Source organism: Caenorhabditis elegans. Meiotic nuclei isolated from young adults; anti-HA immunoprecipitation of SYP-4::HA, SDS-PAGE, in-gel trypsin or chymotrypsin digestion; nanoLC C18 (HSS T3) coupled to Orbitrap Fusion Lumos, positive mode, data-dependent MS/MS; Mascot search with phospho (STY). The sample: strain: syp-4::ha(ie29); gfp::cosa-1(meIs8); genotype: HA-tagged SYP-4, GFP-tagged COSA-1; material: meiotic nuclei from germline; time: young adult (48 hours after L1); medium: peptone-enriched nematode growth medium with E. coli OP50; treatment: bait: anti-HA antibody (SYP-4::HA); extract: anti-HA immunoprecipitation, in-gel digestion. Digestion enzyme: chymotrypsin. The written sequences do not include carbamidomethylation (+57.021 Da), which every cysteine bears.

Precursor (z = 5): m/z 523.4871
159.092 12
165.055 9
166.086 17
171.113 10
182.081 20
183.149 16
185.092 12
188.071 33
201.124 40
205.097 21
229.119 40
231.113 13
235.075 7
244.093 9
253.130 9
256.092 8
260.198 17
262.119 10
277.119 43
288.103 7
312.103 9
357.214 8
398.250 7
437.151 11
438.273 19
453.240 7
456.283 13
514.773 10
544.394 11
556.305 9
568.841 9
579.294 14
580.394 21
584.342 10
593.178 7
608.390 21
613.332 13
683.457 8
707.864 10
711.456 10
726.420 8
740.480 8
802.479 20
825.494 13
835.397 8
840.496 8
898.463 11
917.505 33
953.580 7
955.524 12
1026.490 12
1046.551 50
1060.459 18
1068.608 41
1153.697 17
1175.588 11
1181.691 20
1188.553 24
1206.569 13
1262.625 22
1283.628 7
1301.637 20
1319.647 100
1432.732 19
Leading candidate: IDKVGAKINELIGSEEDEERKKL
Confidence in the match: very high, 99%
Also possible: none
Chemical formula: C112H193N31O40
Share of listed intensity explained: 52%
Cleavages seen: 14 of 22
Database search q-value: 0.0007
Protein: Mitochondrial import receptor subunit tomm-70 (tomm-70, Q02335)
Taxon: Caenorhabditis elegans
Observed mass: 2612.399 Da
Stretches of unproven order: I1-D2, G5-A6, K7-E10, R20-K21, K22-L23
Peaks accounted for:
171.113,IG internal
201.124,a2
229.119,b2
244.093,NE internal
260.198,y2
357.214,b3
438.273,b4-H2O
456.283,b4
514.773,y8-H2O²⁺
544.394,y4
579.294,y9-H2O²⁺
584.342,b6
707.864,y12-H2O²⁺
802.479,y6
917.505,y7
1046.551,y8
1068.608,b10
1153.697,a11
1175.588,y9
1181.691,b11
1262.625,y10
1301.637,y11-H2O
1319.647,y11
1432.732,y12